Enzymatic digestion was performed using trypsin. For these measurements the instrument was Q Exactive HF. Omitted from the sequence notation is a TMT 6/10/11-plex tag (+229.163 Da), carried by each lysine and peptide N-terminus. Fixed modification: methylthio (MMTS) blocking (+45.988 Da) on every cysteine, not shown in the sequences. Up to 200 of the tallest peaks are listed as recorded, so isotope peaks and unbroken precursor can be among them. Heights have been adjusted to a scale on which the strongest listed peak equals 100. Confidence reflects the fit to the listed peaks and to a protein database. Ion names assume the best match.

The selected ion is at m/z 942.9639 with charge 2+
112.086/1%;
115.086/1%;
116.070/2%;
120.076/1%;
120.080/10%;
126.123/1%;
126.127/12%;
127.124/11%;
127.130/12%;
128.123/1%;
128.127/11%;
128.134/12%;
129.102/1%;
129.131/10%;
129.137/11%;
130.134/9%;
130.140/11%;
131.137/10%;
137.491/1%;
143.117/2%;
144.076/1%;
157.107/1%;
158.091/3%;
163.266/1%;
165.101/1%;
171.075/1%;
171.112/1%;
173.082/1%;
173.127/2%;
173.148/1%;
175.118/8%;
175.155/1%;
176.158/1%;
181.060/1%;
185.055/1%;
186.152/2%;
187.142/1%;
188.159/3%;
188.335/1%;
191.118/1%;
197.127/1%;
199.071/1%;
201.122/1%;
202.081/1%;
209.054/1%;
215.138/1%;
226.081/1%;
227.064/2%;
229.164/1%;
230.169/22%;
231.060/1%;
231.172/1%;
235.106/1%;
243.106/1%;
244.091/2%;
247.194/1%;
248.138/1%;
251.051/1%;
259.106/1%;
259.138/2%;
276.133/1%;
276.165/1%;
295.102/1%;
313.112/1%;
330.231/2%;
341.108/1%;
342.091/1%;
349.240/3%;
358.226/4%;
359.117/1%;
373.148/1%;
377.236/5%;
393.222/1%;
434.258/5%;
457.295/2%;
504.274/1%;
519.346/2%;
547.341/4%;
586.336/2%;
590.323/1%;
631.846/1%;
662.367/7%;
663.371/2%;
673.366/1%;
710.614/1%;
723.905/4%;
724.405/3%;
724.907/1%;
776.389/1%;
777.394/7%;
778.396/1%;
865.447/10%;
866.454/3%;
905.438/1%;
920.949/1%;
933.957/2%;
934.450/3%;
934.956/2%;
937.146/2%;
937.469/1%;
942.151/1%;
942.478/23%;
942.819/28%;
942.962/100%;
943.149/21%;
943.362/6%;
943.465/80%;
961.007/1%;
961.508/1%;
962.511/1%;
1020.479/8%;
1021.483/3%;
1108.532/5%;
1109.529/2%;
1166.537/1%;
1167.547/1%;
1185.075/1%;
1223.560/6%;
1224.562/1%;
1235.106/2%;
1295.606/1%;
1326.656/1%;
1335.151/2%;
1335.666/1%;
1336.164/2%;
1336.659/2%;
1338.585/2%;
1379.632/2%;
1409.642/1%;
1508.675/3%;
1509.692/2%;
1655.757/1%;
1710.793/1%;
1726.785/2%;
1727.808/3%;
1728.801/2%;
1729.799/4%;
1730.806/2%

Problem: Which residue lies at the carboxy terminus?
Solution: Arginine (R)

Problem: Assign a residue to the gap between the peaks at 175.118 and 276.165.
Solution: The gap equals 101.047 and corresponds to threonine (T), which has a residue mass of 101.048.

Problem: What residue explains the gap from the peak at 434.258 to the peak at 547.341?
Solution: Gap of 113.083 observed, consistent with residue mass 113.084 for leucine or isoleucine (L/I).

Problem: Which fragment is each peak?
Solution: 175.118 y1 +R; 276.165 y2 +T; 590.323 y5 +NSL; 865.447 y7 +FQ; 1108.532 y9 +QD; 1223.560 y10 +D; 1338.585 y11 +D; 377.236 b1 +F; 434.258 b2 +G; 547.341 b3 +I; 662.367 b4 +D; 777.394 b5 +D; 1020.479 b7 +QD; 1167.547 b8 +F; 1295.606 b9 +Q; 1409.642 b10 +N; 1710.793 b13 +SLT; 157.107 y1-18; 158.091 y1-17; 259.138 y2-17; 349.240 a1; 519.346 a3; 933.957 parent-18^2; 934.450 parent-17^2; 942.962 parent^2; 143.117 int. GI-28; 171.112 int. GI; 173.127 int. SL-28; 187.142 int. LT-28; 197.127 int. LT-18; 201.122 int. SL; 202.081 int. NS; 215.138 int. LT; 231.060 int. DD; 243.106 int. QN; 244.091 int. DQ; 248.138 int. FQ-28; 276.133 int. FQ; 359.117 int. DDQ; 112.086 imm(R-17); 120.080 imm(F); 230.169 tag ion; 126.123 reporter; 126.127 reporter; 127.124 reporter; 127.130 reporter; 128.123 reporter; 128.127 reporter; 128.134 reporter; 129.131 reporter; 129.137 reporter; 130.134 reporter; 130.140 reporter; 131.137 reporter; 231.172 tag ion 13C; 663.371 b4 13C; 778.396 b5 13C; 866.454 y7 13C; 934.956 parent-17^2 13C; 943.465 parent^2 13C; 1021.483 b7 13C; 1109.529 y9 13C; 1224.562 y10 13C

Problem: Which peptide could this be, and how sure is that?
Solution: FGIDDQDFQNSLTR
Conf.: firm
Other contenders: n/a

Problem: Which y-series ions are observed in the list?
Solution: y1, y2, y5, y7, y9, y10 and y11.

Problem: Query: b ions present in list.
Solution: b1, b2, b3, b4, b5, b7, b8, b9, b10 and b13.

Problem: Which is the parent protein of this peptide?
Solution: Phosphatidylinositol 5-phosphate 4-kinase type-2 alpha (Pip4k2a, O70172, Mus musculus), residues 105 to 118; number of other genes with the same peptide: 2.